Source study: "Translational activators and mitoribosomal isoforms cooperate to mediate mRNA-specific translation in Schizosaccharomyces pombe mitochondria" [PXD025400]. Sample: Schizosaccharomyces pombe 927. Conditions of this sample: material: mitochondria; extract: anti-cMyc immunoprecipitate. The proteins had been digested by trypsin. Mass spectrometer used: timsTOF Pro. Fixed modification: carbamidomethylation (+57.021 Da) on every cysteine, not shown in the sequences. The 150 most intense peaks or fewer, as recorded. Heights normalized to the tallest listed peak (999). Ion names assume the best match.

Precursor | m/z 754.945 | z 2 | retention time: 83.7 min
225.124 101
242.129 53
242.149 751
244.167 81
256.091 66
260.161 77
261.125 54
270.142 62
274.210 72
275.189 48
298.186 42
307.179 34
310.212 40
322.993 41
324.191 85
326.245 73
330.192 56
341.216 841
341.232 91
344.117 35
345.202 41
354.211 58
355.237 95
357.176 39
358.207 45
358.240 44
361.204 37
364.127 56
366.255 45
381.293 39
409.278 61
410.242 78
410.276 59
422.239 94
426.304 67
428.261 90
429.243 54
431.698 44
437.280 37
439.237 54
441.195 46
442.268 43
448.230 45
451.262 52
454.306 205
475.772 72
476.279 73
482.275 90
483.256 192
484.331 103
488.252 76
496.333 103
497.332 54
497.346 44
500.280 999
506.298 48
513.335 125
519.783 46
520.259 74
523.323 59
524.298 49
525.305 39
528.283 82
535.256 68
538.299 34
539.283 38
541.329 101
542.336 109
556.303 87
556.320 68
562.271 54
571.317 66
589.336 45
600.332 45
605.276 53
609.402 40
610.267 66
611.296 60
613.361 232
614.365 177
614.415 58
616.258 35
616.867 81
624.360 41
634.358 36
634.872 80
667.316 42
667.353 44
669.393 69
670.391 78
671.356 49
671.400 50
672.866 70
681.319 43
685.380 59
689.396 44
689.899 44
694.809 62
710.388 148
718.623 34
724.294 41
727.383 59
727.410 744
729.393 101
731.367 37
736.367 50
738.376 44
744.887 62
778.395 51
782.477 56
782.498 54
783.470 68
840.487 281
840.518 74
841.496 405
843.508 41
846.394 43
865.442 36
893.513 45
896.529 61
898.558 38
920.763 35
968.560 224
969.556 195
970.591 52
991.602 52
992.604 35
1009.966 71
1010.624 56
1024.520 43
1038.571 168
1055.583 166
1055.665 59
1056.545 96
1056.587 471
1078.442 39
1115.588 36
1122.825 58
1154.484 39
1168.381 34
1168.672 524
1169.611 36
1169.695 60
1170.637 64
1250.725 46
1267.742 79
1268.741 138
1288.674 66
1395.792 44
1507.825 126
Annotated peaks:
* 500.280 = y4+
* 613.361 = y5+
* 727.410 = y6+
* 840.487 = y7+
* 968.560 = y8+
* 1055.583 = y9+
* 1168.672 = y10+
* 1267.742 = y11+
* 1395.792 = y12+
* 242.149 = b2+
* 341.216 = b3+
* 454.306 = b4+
* 541.329 = b5+
* 669.393 = b6+
* 782.477 = b7+
* 896.529 = b8+
* 482.275 = y4-H2O+
* 483.256 = y4-NH3+
* 710.388 = y6-NH3+
* 475.772 = y8-H2O++
* 1038.571 = y9-NH3+
* 519.783 = y9-NH3++
* 1250.725 = y11-NH3+
* 689.396 = y12-H2O++
* 689.899 = y12-NH3++
* 225.124 = b2-NH3+
* 324.191 = b3-NH3+
* 437.280 = b4-NH3+
* 523.323 = b5-H2O+
* 524.298 = b5-NH3+
* 991.602 = b9-H2O+
* 442.268 = int. LSQI
* 614.365 = y5+ iso1
* 969.556 = y8+ iso1
* 992.604 = b9-H2O+ iso1
Possible identities:
1. LQVLSQINLPEVR - 0.99
PTMs: none; Chemical formula: C67H117N19O20; Calculated mass: 1507.8722 Da; Matched intensity: 48%; Backbone bonds with an ion: 9 of 12; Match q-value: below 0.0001; Taxon: Schizosaccharomyces pombe; Precursor neutral mass: 1507.875 Da; Order not shown by the fragments: P10-R13